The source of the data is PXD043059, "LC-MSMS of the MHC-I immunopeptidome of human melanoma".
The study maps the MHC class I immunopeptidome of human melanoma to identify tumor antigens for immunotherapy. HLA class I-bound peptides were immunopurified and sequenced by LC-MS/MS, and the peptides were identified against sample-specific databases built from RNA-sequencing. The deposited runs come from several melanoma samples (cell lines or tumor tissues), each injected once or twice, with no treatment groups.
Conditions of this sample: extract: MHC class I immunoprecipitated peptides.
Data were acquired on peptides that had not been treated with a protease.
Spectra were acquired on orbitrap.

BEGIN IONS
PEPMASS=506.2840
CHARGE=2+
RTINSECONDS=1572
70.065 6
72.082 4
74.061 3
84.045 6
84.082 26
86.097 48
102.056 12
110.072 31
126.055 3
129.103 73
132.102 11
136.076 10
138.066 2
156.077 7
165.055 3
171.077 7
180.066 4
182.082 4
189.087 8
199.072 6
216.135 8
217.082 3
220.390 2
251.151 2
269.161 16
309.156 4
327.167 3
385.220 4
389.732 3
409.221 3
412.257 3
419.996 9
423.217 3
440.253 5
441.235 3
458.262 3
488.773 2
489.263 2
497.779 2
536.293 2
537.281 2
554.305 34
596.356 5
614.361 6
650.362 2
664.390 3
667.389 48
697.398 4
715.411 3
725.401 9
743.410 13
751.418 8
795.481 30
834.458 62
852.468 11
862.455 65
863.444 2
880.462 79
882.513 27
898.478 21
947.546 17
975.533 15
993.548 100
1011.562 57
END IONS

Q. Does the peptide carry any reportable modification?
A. The answer is no.

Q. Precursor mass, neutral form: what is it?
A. Computed: 1010.553 Da. Method: (m/z − 1.00728) × 2.

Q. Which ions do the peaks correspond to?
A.
880.462: b7
862.455: b7-H2O
1011.562: precursor
667.389: y5
86.097: imm(L/I)
554.305: y4
110.072: imm(H)
795.481: y6
882.513: y7
84.082: imm(K-NH3)
269.161: y2
743.410: b6
102.056: a1
852.468: a7
132.102: y1
725.401: b6-H2O
189.087: a2
216.135: int(SK)
84.045: imm(E-H2O)
614.361: b5
199.072: b2-H2O
440.253: b4-H2O
596.356: b5-H2O
389.732: y6-NH3(2+)
715.411: a6
327.167: b3-H2O
441.235: b4-NH3
458.262: b4
217.082: b2
251.151: y2-H2O
863.444: b7-NH3
536.293: y4-H2O
650.362: y5-NH3
537.281: y4-NH3

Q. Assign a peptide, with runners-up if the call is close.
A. ESKIREHL (secure, 99%)

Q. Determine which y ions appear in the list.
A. y1, y2, y4, y5, y6 and y7.

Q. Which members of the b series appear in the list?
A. b2, b4, b5, b6 and b7.

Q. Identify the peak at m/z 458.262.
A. The peak at m/z 458.262 is the ion b4, which here means the first 4 residues (ESKI), charge 1+.

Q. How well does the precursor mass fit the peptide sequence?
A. Against the calculated m/z of 506.2827, the error is +2.5 ppm.